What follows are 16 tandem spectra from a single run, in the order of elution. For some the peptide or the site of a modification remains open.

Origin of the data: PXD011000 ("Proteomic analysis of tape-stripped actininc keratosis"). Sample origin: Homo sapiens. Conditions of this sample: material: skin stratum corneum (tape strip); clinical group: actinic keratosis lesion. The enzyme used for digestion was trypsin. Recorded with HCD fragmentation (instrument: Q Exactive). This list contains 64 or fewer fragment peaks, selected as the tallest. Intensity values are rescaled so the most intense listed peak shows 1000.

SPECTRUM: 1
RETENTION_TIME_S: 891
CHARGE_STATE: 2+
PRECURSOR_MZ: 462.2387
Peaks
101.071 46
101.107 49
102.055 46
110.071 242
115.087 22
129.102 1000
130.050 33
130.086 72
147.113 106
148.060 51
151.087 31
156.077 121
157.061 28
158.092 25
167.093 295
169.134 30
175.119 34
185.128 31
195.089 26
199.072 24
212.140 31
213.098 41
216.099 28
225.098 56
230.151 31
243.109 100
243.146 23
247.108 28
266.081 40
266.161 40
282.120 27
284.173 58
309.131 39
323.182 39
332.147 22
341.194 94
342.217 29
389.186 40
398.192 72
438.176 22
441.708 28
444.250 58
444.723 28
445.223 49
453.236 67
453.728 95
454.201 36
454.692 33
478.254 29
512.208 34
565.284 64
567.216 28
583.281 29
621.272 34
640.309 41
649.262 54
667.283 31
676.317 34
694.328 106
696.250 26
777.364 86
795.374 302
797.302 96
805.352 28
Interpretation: KTESHH[Carbamidomethyl]K
How sure: uncertain, 40%
Runners-up: KTESH[Carbamidomethyl]HK - outside chance, 35%
These differ only in where the modification sits.
Marked peaks (top candidate): y1-H2O+ = 129.102, y6+ = 795.374, immonium H = 110.071, y5+ = 694.328, y1+ = 147.113, parent-NH3++ = 453.728, y2+ = 341.194, b6+ = 777.364, y6++ = 398.192, y1-NH3+ = 130.086, parent-H2O++ = 453.236, y4+ = 565.284, a1+ = 101.107, immonium E = 102.055, b6++ = 389.186, y2-H2O+ = 323.182, y5-H2O+ = 676.317, b2-H2O+ = 212.140, b2+ = 230.151, b5+ = 583.281, y3+ = 478.254

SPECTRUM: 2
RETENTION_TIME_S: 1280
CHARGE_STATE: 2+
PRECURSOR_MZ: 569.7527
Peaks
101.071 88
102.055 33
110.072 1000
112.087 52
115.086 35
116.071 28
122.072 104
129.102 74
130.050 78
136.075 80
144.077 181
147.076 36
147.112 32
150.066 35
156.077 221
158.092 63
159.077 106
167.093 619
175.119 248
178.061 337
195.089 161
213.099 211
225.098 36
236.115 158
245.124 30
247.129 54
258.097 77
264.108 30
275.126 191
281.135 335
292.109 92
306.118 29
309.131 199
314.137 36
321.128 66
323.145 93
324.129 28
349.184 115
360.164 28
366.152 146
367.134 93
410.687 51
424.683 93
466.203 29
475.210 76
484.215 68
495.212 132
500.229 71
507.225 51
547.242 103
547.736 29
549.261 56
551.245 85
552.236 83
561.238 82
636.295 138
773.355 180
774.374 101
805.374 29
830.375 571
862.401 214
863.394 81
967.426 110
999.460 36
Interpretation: [Carbamyl]-AGHGHSAESSR
How sure: probable, 85%
Marked peaks: immonium H = 110.072, GH-CO internal = 167.093, y8+ = 830.375, a3+ = 281.135, y1+ = 175.119, b3+ = 309.131, a2+ = 144.077, y7+ = 773.355, GH internal = 195.089, b4+ = 366.152, y6+ = 636.295, y3+ = 349.184, y9+ = 967.426, SA internal = 159.077, parent-NH3++ = 561.238, y9-H2O++ = 475.210, y1-NH3+ = 158.092, y5+ = 549.261, immonium R-NH3 = 112.087, HS internal = 225.098, immonium E = 102.055, y2-NH3+ = 245.124

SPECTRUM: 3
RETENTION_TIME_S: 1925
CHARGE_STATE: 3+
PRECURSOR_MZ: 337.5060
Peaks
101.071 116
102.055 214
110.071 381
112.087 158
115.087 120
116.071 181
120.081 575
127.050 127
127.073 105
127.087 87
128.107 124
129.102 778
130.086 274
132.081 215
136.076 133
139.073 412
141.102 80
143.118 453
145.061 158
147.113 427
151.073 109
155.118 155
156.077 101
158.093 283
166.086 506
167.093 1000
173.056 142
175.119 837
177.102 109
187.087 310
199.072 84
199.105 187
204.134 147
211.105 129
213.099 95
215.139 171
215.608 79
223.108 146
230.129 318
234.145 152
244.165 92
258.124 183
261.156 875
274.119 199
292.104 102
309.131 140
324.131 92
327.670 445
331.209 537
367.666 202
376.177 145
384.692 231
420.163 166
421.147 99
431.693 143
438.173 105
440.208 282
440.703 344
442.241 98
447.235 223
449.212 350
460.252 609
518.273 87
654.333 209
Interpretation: IENH[Carbamidomethyl]EGVR
How sure: favoured, 75%
Marked peaks: y1+ = 175.119, y4+ = 460.252, y3+ = 331.209, y5++ = 327.670, immonium H = 110.071, y7++ = 449.212, y7-NH3++ = 440.703, y1-NH3+ = 158.093, y7-H2O++ = 440.208, y6++ = 384.692, immonium E = 102.055, y5+ = 654.333, a2+ = 215.139, ENH[Carbamidomethyl]-H2O internal = 420.163, immonium R-NH3 = 112.087, y6-NH3++ = 376.177, ENH[Carbamidomethyl] internal = 438.173, y4-H2O+ = 442.241

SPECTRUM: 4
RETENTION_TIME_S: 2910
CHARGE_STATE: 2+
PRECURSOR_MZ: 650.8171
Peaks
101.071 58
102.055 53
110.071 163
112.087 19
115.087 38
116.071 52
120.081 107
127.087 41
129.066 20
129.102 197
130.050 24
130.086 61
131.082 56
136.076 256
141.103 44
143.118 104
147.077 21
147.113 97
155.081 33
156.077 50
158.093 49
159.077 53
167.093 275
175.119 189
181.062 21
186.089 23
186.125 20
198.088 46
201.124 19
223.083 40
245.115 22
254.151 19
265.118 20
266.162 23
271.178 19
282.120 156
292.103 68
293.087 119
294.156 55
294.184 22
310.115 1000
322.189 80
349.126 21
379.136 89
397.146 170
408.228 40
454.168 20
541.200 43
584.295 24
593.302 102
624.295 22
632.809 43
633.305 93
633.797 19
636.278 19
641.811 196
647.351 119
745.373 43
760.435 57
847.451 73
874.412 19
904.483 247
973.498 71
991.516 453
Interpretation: DH[Carbamidomethyl]SGSLGSSQLR
How sure: favoured, 70%
Marked peaks: b2+ = 310.115, y10+ = 991.516, y9+ = 904.483, parent-H2O++ = 641.811, y1+ = 175.119, b3+ = 397.146, immonium H = 110.071, a2+ = 282.120, y6+ = 647.351, y11++ = 593.302, b3-H2O+ = 379.136, y10-H2O+ = 973.498, b2-H2O+ = 292.103, immonium Q = 101.071, y7+ = 760.435, y1-NH3+ = 158.093, b5+ = 541.200, y11-H2O++ = 584.295, b4+ = 454.168, y2-NH3+ = 271.178, immonium R-NH3 = 112.087, b6-H2O+ = 636.278, SL internal = 201.124

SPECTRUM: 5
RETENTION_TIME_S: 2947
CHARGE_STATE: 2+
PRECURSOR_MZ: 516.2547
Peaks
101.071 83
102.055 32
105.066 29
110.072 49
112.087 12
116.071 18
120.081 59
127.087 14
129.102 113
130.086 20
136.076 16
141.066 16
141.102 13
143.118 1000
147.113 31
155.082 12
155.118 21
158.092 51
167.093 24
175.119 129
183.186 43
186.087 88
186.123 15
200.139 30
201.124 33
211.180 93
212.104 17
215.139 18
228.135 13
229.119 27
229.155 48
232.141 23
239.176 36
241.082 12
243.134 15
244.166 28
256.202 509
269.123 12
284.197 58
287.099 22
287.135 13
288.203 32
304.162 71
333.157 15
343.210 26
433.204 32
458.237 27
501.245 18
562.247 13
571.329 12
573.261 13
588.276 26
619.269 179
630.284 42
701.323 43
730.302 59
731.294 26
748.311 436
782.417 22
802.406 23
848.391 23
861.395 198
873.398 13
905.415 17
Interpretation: [Carbamidomethyl]-LLEGEEER
How sure: probable, 85%
Marked peaks: a1+ = 143.118, a2+ = 256.202, y6+ = 748.311, y7+ = 861.395, y5+ = 619.269, y1+ = 175.119, y2+ = 304.162, y6-H2O+ = 730.302, b2+ = 284.197, y1-NH3+ = 158.092, y3+ = 433.204, immonium E = 102.055, LE-CO internal = 215.139, LE internal = 243.134, y2-NH3+ = 287.135, y4+ = 562.247, immonium R-NH3 = 112.087

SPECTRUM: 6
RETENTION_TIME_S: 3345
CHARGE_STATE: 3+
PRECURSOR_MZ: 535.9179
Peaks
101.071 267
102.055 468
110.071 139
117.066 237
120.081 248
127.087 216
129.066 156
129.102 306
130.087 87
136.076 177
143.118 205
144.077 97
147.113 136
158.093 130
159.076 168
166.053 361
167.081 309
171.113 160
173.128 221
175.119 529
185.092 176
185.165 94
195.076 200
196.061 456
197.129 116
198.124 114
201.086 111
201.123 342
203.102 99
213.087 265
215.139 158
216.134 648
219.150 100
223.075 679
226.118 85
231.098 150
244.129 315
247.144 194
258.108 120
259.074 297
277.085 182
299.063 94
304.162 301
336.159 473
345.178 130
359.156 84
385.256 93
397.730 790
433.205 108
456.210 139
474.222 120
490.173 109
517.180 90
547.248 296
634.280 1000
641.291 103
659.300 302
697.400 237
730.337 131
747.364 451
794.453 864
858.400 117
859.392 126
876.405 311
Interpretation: [Carbamidomethyl]-SVTEQGAELSNEER
How sure: favoured, 70%
Marked peaks: y5+ = 634.280, a2+ = 216.134, y1+ = 175.119, immonium E = 102.055, y6+ = 747.364, b2+ = 244.129, y7+ = 876.405, b6+ = 659.300, y2+ = 304.162, y4+ = 547.248, immonium Q = 101.071, a1+ = 117.066, b4-H2O+ = 456.210, b7+ = 730.337, b3+ = 345.178, y1-NH3+ = 158.093, GAE internal = 258.108, b4+ = 474.222, y7-H2O+ = 858.400, y3+ = 433.205, b6-H2O+ = 641.291, b2-H2O+ = 226.118, TEQ internal = 359.156

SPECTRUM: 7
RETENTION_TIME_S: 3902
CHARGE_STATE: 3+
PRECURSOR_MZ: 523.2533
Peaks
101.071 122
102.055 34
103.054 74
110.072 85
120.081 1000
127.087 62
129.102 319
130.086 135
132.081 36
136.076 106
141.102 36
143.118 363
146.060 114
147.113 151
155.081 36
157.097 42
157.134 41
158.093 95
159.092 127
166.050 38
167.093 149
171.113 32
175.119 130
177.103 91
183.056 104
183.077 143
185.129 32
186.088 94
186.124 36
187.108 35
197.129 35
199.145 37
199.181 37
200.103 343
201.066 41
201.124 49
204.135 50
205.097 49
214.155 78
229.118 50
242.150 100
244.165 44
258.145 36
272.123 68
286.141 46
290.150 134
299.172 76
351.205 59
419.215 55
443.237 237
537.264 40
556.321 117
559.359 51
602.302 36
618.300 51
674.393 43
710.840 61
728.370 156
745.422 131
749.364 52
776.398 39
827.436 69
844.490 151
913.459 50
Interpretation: FGQGAH[Carbamidomethyl]HGLSEGWK
How sure: outside chance, 35%
Marked peaks: immonium F = 120.081, y1-H2O+ = 129.102, y1+ = 147.113, y1-NH3+ = 130.086, immonium W = 159.092, immonium Q = 101.071, a2+ = 177.103, immonium H = 110.072, y13++ = 710.840, y11++ = 618.300, y8+ = 913.459, b2+ = 205.097, y7+ = 776.398, GLS internal = 258.145, immonium E = 102.055

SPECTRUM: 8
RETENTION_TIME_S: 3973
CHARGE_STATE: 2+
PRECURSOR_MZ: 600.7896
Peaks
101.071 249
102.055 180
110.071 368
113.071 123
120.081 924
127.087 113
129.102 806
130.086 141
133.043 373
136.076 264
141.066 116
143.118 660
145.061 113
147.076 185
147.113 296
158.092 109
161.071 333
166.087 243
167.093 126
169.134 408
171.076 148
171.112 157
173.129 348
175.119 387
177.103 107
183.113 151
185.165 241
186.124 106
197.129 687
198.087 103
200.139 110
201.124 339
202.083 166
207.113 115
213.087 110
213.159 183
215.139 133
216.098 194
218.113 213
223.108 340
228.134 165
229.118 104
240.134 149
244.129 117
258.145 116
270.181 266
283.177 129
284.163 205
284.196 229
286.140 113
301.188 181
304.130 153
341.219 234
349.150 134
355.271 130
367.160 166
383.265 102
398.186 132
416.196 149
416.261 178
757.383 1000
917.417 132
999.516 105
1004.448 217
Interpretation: [Delta:H(2)C(2)]-LGSC[Carbamidomethyl]PEDQLR
How sure: favoured, 80%
Marked peaks: y6+ = 757.383, b2+ = 197.129, a2+ = 169.134, y1+ = 175.119, immonium C(cam) = 133.043, immonium Q = 101.071, y8+ = 1004.448, b3+ = 284.163, immonium E = 102.055, y3+ = 416.261, y7+ = 917.417, y1-NH3+ = 158.092

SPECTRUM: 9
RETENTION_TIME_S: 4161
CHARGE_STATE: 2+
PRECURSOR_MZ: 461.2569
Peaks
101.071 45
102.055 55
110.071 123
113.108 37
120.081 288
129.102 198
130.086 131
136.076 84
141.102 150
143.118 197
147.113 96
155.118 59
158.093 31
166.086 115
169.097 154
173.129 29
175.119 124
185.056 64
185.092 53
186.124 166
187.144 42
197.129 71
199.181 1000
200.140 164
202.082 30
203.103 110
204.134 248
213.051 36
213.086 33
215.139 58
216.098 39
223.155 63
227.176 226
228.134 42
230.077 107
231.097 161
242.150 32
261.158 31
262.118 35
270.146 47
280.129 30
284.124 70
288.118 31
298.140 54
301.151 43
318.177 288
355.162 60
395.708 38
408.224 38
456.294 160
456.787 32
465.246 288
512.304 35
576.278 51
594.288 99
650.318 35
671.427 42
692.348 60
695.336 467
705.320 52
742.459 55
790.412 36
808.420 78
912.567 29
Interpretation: no peptide assigned

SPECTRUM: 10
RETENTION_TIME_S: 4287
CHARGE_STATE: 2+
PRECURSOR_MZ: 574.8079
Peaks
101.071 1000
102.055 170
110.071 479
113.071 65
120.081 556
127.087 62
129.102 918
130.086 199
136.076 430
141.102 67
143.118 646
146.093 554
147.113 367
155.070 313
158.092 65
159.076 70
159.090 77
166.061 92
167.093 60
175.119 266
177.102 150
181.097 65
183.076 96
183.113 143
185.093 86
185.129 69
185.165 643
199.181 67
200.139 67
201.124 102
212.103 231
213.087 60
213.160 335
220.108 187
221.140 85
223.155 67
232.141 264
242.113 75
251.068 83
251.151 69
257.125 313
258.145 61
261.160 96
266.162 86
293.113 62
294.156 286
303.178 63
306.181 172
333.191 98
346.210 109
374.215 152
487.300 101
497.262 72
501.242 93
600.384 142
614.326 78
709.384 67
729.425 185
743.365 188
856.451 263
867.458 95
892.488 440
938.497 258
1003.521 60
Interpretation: [Carbamidomethyl]-AQYELIAQR
How sure: favoured, 70%
Marked peaks: a1+ = 101.071, y7+ = 892.488, immonium Y = 136.076, b2+ = 257.125, y1+ = 175.119, y6+ = 729.425, immonium E = 102.055, y3+ = 374.215, y5+ = 600.384, y4+ = 487.300, y1-NH3+ = 158.092, y2+ = 303.178, y8-NH3+ = 1003.521

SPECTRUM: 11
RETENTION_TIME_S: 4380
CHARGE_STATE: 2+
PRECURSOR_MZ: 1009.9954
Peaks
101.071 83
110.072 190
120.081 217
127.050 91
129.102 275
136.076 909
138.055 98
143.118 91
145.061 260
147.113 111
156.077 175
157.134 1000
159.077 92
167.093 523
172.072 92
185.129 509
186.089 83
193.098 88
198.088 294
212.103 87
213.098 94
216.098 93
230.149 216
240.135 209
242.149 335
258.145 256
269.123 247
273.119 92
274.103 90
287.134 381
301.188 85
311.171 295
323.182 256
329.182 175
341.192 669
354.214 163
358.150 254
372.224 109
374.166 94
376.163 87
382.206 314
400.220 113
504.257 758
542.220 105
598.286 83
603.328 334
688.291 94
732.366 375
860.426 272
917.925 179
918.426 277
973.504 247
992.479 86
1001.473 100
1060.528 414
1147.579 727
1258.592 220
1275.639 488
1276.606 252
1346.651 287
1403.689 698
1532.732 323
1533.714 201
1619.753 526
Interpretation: AIGSASEGAQSSLQEVYH[Carbamidomethyl]K
How sure: probable, 90%
Marked peaks: a2+ = 157.134, immonium Y = 136.076, y3+ = 504.257, y9+ = 1147.579, y12+ = 1403.689, y2+ = 341.192, y14+ = 1619.753, b2+ = 185.129, y10+ = 1275.639, y8+ = 1060.528, AQS internal = 287.134, y5+ = 732.366, b3+ = 242.149, y4+ = 603.328, y13+ = 1532.732, b5-H2O+ = 382.206, b4-H2O+ = 311.171, QS-H2O internal = 198.088, y11+ = 1346.651, y17++ 13C = 918.426, y1-H2O+ = 129.102, y6+ = 860.426, GS internal = 145.061, IGS internal = 258.145, y2-H2O+ = 323.182, YH[Carbamidomethyl] internal = 358.150, y7+ = 973.504, AQS-H2O internal = 269.123, y10-NH3+ = 1258.592, IGS-H2O internal = 240.135, immonium H = 110.072, y17++ = 917.925, b4+ = 329.182, b5+ = 400.220, y1+ = 147.113, a5+ = 372.224, parent-NH3++ = 1001.473, AQSS internal = 374.166, QS internal = 216.098, SA internal = 159.077, GS-H2O internal = 127.050, SEG internal = 274.103, a4+ = 301.188, b7-H2O+ = 598.286, immonium Q = 101.071

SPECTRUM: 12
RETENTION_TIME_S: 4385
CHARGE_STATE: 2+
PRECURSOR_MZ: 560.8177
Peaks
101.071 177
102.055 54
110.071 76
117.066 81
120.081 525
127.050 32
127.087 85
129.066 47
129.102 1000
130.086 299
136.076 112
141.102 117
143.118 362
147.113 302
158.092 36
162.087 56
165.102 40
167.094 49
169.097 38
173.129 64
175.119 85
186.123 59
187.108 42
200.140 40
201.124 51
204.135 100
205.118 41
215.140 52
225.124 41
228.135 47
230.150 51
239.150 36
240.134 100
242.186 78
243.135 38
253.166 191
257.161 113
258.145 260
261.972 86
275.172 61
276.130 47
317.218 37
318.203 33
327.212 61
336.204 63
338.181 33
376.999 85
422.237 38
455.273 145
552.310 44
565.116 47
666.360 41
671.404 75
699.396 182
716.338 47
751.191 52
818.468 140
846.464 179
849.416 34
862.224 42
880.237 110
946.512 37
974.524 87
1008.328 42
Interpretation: [Carbamidomethyl]-LRQPFFQK
How sure: uncertain, 55%
Marked peaks: y1-H2O+ = 129.102, immonium F = 120.081, a1+ = 143.118, y1+ = 147.113, y1-NH3+ = 130.086, y2-NH3+ = 258.145, b5+ = 699.396, b6+ = 846.464, immonium Q = 101.071, b3+ = 455.273, a6+ = 818.468, y2-H2O+ = 257.161, b7+ = 974.524, a5+ = 671.404, y2+ = 275.172, b2+ = 327.212, parent-NH3++ = 552.310, y5+ = 666.360, y3+ = 422.237

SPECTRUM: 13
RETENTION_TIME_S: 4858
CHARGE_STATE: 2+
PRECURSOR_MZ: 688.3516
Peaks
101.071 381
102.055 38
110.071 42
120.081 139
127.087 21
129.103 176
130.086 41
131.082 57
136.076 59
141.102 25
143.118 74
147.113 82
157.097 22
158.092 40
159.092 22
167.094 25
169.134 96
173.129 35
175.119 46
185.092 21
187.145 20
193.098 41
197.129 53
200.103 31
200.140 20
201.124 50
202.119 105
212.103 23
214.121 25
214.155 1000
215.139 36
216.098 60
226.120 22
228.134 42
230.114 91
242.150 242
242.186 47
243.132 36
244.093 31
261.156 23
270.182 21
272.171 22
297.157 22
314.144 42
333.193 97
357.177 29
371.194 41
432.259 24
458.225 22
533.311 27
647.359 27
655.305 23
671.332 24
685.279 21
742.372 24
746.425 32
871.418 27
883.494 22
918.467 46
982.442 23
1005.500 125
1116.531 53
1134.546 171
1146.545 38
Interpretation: [Carbamidomethyl]-ALESGDVNTVWK
How sure: outside chance, 35%
Marked peaks: a2+ = 214.155, a1+ = 101.071, b2+ = 242.150, y1-H2O+ = 129.103, y10+ = 1134.546, y9+ = 1005.500, y2+ = 333.193, y1+ = 147.113, NT internal = 216.098, y10-H2O+ = 1116.531, TV internal = 201.124, y8+ = 918.467, b3+ = 371.194, y1-NH3+ = 130.086, immonium E = 102.055, LE-CO internal = 215.139, LE internal = 243.132, TV-CO internal = 173.129, y6+ = 746.425, y5+ = 647.359, y4+ = 533.311, VN internal = 214.121, y3+ = 432.259, immonium W = 159.092, b4+ = 458.225

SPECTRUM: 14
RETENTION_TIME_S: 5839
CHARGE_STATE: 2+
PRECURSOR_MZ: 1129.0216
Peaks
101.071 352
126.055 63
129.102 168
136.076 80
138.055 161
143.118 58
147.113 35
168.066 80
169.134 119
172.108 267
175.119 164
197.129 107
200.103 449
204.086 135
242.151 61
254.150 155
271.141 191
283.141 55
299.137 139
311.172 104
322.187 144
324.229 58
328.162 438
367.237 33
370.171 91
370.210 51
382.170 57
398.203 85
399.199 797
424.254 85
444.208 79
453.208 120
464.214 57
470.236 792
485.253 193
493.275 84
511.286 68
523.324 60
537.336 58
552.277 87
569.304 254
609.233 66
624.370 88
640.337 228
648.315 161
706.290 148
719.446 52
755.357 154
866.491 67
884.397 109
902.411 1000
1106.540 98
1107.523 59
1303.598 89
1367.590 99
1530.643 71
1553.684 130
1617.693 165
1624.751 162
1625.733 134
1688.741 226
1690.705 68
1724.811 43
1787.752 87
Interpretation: [Carbamidomethyl]-AAQAAVASYNM[Oxidation]GSNSIYYFR
How sure: favoured, 75%
Marked peaks: b4+ = 399.199, b5+ = 470.236, b2+ = 200.103, b3+ = 328.162, a1+ = 101.071, a2+ = 172.108, b6+ = 569.304, b7+ = 640.337, y14+ = 1688.741, y3+ = 485.253, AQA internal = 271.141, y13+ = 1617.693, y1+ = 175.119, y4+ = 648.315, y2+ = 322.187, b5-NH3+ = 453.208, b6-NH3+ = 552.277, immonium Y = 136.076, AAV internal = 242.151, b4-NH3+ = 382.170, QAAV internal = 370.210

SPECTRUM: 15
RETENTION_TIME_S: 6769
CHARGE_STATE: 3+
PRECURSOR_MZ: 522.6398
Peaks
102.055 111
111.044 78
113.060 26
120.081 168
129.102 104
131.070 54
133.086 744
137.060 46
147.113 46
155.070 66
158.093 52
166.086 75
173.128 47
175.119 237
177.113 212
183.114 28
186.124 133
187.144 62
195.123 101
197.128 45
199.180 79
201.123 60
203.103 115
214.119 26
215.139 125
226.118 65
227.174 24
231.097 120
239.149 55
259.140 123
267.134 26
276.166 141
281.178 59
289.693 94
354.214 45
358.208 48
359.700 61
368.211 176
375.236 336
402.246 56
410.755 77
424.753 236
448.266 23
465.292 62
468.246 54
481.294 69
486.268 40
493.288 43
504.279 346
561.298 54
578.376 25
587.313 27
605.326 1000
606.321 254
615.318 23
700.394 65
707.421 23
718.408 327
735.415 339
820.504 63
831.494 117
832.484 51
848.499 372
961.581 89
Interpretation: [Carbamidomethyl]-KGHILELLTEVTR
How sure: favoured, 65%
Runners-up: KGH[Carbamidomethyl]ILELLTEVTR - outside chance, 5%
These differ only in where the modification sits.
Marked peaks (top candidate): y5+ = 605.326, b7+ = 848.499, y4+ = 504.279, b6+ = 735.415, y3+ = 375.236, y6+ = 718.408, y1+ = 175.119, b7++ = 424.753, b6++ = 368.211, y2+ = 276.166, b1+ = 186.124, LT internal = 215.139, y2-NH3+ = 259.140, TE internal = 231.097, y7+ = 831.494, TE-CO internal = 203.103, immonium E = 102.055, b8+ = 961.581, IL-CO internal = 199.180, b8++ = 481.294, b2-NH3+ = 226.118, y6-H2O+ = 700.394, a7+ = 820.504, a4+ = 465.292, LT-CO internal = 187.144, b6-NH3++ = 359.700, VT internal = 201.123, y1-NH3+ = 158.093, y3-NH3+ = 358.208, VT-CO internal = 173.128, LT-H2O internal = 197.128, b4+ = 493.288, y4-H2O+ = 486.268, VT-H2O internal = 183.114, y5-H2O+ = 587.313, IL internal = 227.174, a6+ = 707.421

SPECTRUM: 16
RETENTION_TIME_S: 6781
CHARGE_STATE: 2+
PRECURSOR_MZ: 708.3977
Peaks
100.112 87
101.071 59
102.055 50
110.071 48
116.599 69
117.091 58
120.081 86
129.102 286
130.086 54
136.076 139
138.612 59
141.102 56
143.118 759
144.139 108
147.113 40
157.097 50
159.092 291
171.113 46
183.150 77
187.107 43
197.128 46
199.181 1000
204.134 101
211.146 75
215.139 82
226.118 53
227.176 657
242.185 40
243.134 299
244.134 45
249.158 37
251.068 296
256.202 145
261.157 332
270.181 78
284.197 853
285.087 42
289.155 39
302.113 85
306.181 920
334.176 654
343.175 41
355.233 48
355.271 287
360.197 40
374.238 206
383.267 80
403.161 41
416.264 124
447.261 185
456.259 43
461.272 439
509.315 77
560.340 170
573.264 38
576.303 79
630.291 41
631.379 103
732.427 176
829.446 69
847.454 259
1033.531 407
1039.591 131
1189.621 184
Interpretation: no confident match